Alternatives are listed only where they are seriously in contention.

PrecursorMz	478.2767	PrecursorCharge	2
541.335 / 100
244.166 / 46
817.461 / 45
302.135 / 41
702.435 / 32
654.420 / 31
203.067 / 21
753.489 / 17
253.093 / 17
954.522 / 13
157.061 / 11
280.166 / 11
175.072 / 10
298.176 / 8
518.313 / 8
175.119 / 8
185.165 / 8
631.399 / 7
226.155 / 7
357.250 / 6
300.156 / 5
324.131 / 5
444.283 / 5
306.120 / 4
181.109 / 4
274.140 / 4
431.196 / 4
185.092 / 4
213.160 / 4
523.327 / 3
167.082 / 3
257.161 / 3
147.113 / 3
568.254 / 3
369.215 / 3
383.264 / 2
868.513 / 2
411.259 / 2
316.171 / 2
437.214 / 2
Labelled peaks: y1+ (147.113), internal PS-H2O (167.082), a2+ (175.072), internal PS (185.092), internal VI-CO (185.165), b2+ (203.067), internal VI (213.160), y2-H2O+ (226.155), y2+ (244.166), a3+ (274.140), internal IPS-H2O (280.166), internal IPS (298.176), b3+ (302.135), y3+ (357.250), internal IPSL (411.259), y4+ (444.283), y5-H2O+ (523.327), y5+ (541.335), y6+ (654.420), y7+ (753.489), y8+ (868.513)
Best hit: SDVIPSLPK (prob. 50%) / SDVIPSIPK (prob. 50%)
I/L variants: identical fragment masses.
Observed mass: 954.539 Da

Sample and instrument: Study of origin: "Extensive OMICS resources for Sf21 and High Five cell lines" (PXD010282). Species in the dataset: Spodoptera frugiperda and Trichoplusia ni. Sample conditions: strain: High Five; material: cells; extract: tryptic peptides, high pH reversed-phase prefractionated; method: MaxQuant Andromeda peak list, HCD FTMS. The sample was digested using trypsin. Peaks come from MaxQuant's processed lists, in which most multiply charged fragments are given as 1+.